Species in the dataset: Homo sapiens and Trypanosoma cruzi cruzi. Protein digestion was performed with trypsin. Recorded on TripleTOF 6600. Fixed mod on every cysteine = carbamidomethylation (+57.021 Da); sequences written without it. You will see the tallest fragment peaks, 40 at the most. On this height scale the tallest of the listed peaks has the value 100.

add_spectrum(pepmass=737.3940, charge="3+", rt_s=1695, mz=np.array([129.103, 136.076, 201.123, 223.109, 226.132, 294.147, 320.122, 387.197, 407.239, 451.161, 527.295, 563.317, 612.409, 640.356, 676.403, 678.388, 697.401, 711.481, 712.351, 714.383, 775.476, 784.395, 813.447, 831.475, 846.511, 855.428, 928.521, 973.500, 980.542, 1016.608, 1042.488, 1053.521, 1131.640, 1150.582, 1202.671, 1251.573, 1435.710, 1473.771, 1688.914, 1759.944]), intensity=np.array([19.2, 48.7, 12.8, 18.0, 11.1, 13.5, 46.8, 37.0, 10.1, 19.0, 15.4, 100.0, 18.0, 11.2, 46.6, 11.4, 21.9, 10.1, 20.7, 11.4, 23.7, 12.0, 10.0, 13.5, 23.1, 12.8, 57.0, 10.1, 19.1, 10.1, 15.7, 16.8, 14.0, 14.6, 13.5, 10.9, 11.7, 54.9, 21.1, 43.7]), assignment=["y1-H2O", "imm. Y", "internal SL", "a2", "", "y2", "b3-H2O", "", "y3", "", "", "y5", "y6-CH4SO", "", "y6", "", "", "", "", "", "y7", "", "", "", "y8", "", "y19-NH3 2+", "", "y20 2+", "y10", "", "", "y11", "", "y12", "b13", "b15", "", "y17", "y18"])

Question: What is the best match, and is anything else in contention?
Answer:
1. YSSLAEAASKADGLAVIGVLM[Oxidation]K, 0.99

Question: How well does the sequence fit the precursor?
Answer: theoretical_mz=737.3961; error=-2.8 ppm.

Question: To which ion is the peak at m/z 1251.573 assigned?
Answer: The peak at m/z 1251.573 is the ion b13, which here means the first 13 residues (YSSLAEAASKADG), charge 1+.

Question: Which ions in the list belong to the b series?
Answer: b13 and b15.